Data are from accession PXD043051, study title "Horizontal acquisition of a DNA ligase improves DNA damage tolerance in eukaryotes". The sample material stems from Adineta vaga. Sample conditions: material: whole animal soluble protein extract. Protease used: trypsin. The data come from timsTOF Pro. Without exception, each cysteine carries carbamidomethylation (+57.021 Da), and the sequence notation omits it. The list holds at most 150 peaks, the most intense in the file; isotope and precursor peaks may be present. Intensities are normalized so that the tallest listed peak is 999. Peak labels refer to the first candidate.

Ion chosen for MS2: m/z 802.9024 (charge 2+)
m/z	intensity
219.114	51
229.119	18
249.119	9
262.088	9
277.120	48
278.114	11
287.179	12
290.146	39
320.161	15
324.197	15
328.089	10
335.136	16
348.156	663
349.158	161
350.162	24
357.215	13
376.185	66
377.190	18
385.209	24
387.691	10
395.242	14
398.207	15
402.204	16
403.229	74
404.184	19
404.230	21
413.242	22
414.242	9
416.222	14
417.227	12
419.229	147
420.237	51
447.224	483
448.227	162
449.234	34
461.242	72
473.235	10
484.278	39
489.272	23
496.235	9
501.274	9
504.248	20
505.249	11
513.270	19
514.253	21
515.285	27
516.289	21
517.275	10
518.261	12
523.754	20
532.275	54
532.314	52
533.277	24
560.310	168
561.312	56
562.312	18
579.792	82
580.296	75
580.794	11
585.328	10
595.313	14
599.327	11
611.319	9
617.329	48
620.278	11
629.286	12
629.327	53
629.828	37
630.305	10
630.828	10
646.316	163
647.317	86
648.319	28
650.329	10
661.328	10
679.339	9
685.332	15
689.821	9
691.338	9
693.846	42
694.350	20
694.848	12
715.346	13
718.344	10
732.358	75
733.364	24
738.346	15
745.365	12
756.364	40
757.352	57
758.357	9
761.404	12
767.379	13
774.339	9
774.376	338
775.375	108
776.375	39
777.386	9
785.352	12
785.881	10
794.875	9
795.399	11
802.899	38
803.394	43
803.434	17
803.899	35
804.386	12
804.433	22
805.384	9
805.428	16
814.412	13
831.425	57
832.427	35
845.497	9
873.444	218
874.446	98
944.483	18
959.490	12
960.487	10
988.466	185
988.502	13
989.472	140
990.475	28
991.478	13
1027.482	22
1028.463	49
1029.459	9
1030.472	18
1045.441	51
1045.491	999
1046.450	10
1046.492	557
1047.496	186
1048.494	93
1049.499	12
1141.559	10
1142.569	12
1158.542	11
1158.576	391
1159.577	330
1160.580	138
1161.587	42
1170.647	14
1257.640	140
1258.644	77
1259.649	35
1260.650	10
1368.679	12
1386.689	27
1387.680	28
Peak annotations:
  1045.491 y9
  348.156 b3
  1046.492 y9 isotope
  447.224 b4
  1158.576 y10
  774.376 y6
  1159.577 y10 isotope
  873.444 y7
  1047.496 y9 2nd isotope
  988.466 y8
  560.310 b5
  646.316 y5
  448.227 b4 isotope
  349.158 b3 isotope
  419.229 a4
  989.472 y8 isotope
  1257.640 y11
  1160.580 y10 2nd isotope
  775.375 y6 isotope
  874.446 y7 isotope
  1048.494 y9 3rd isotope
  647.317 y5 isotope
  579.792 y10++
  1258.644 y11 isotope
  580.296 y10++ isotope
  732.358 b7
  403.229 y3
  376.185 internal FEV
  757.352 y6-NH3
  831.425 b8
  561.312 b5 isotope
  532.275 y4
  629.327 y11++
  532.314 a5
  219.114 b2
  420.237 a4 isotope
  1028.463 y9-NH3
  617.329 b6
  277.120 internal FE
  803.394 precursor++ isotope
  1161.587 y10 3rd isotope
  693.846 y12++
  756.364 y6-H2O
  290.146 y2
  776.375 y6 2nd isotope
  802.899 precursor++
  629.828 y11++ isotope
  832.427 b8 isotope
  1259.649 y11 2nd isotope
  803.899 precursor++ 2nd isotope
  449.234 b4 2nd isotope
  648.319 y5 2nd isotope
  990.475 y8 2nd isotope
  1386.689 y12
  385.209 internal VIGD
  733.364 b7 isotope
  350.162 b3 2nd isotope
  533.277 y4 isotope
  489.272 internal FEVI
  1027.482 y9-H2O
  404.230 y3 isotope
  694.350 y12++ isotope
  377.190 internal FEV isotope
  562.312 b5 2nd isotope
  229.119 internal EV
  803.434 a8
  685.332 y12-NH3++
  320.161 a3
  767.379 y13++
  991.478 y8 3rd isotope
  959.490 b9
  1142.569 y10-NH3 isotope
  1368.679 y12-H2O
  694.848 y12++ 2nd isotope
  629.286 y5-NH3
  580.794 y10++ 2nd isotope
  1141.559 y10-NH3
  1260.650 y11 3rd isotope
  960.487 b9 isotope
  758.357 y6-NH3 isotope
  1029.459 y9-NH3 isotope
Possible sequences:
1) AFEVIGDVQNEIDR - 0.99
Intensity explained: 89%; Cleavages seen: 12 of 13; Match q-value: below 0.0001